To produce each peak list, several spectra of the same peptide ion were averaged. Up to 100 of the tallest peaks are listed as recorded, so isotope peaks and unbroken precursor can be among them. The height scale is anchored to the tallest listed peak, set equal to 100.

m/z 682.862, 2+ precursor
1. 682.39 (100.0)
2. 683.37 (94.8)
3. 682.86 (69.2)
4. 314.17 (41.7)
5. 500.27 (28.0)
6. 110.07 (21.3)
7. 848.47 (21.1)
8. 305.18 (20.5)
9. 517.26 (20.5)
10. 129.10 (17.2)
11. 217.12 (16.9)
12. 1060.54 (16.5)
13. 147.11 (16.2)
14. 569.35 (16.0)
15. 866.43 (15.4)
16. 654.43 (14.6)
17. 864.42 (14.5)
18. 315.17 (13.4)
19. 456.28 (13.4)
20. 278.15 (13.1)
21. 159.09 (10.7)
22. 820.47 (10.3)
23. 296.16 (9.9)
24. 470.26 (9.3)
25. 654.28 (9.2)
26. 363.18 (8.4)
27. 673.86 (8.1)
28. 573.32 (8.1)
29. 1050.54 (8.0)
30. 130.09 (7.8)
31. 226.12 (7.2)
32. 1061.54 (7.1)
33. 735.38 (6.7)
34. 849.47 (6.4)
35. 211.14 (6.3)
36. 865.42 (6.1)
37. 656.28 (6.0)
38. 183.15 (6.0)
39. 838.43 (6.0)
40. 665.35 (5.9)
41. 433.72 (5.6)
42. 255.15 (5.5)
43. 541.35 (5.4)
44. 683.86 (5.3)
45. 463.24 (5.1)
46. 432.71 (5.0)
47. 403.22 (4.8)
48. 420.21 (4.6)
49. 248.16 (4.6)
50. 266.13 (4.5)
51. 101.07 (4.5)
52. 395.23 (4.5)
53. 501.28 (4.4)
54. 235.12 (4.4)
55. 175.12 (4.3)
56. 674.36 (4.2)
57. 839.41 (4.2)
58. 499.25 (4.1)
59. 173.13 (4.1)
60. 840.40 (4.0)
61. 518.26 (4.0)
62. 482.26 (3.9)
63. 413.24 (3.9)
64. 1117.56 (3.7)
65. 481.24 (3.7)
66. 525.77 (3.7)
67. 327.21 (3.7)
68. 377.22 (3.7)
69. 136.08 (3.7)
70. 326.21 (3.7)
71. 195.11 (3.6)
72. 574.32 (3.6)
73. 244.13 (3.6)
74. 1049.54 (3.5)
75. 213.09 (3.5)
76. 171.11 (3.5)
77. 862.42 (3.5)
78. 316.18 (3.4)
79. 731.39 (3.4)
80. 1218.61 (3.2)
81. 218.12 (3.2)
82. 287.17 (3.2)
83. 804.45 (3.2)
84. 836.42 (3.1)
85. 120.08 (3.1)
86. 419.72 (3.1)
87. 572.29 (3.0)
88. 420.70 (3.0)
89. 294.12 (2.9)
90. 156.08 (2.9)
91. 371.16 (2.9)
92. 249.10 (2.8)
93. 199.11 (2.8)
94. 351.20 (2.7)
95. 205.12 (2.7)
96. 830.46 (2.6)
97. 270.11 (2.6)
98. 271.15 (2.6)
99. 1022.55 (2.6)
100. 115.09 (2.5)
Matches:
#1 GGRYTVTLPDGTK: 0.99
Modifications: none; Calculated monoisotopic mass: 1363.7096 Da; Explained intensity: 39%; Protein's organism: Escherichia coli
Matched peaks:
  129.10 y_1-H2O+
  130.09 y_1-NH3+
  136.08 imm. Y
  147.11 y_1+
  248.16 y_2+
  270.11 internal PDG
  271.15 b_3+
  287.17 y_3-H2O+
  305.18 y_3+
  371.16 internal PDGT
  420.21 y_4+
  499.25 y_5-H2O+
  517.26 y_5+
  518.26 y_5+ 13C
  673.86 precursor-H2O++
  674.36 precursor-H2O++ 13C
  682.86 precursor++
  683.37 precursor++ 13C
  683.86 precursor++ 13C2
  731.39 y_7+
  735.38 b_7+
  820.47 a_8+
  830.46 y_8+
  848.47 b_8+
  849.47 b_8+ 13C
  1060.54 b_10+
  1061.54 b_10+ 13C
  1117.56 b_11+
  1218.61 b_12+

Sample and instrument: The biological source of the sample is Escherichia coli. The fragmentation method was HCD.